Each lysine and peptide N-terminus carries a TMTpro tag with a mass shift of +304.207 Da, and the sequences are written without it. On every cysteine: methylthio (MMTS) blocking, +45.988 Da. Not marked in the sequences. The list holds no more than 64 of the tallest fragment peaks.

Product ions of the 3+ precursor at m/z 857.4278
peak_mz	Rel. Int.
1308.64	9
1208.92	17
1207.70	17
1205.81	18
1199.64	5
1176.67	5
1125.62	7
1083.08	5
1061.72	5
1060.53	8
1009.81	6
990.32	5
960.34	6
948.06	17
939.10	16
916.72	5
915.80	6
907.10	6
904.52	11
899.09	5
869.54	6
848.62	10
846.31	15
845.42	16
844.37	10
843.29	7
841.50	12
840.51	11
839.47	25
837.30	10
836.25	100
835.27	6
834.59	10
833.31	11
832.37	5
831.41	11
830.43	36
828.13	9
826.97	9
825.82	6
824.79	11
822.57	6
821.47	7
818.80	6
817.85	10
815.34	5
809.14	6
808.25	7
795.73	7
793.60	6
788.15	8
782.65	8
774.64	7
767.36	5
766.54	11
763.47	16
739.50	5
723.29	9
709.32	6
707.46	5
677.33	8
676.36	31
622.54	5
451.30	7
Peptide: TESSPSEASQHSM[+15.9949]QSPQK
Match probability: 99%
Other possibilities: n/a
Modifications: oxidation on M13 | Elemental formula: C93[13C]14H174N26[15N]4O40S | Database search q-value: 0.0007 | From protein: Sex comb on midleg-like protein 2 (SCML2, Q9UQR0) | Species: Homo sapiens | Measured neutral mass: 2569.262 Da
Marked peaks: 830.43 -> y12-H2O++, 676.36 -> y3, 839.47 -> y12++, 948.06 -> b15++, 763.47 -> y4, 939.10 -> b15-H2O++, 904.52 -> b14++, 1308.64 -> b10, 723.29 -> b11++, 677.33 -> y3 iso1, 1060.53 -> b17++, 451.30 -> y1, 1125.62 -> y7, 709.32 -> b4, 622.54 -> b3, 739.50 -> y10++, 1083.08 -> y17++

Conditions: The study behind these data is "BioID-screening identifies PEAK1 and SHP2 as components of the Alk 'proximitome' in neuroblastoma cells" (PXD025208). Material from Homo sapiens was analysed. Proteins were proteolysed with trypsin. The spectra come from Orbitrap Fusion Lumos, and fragmentation was by CID. The fragment scans are low resolution (about ±0.5 m/z).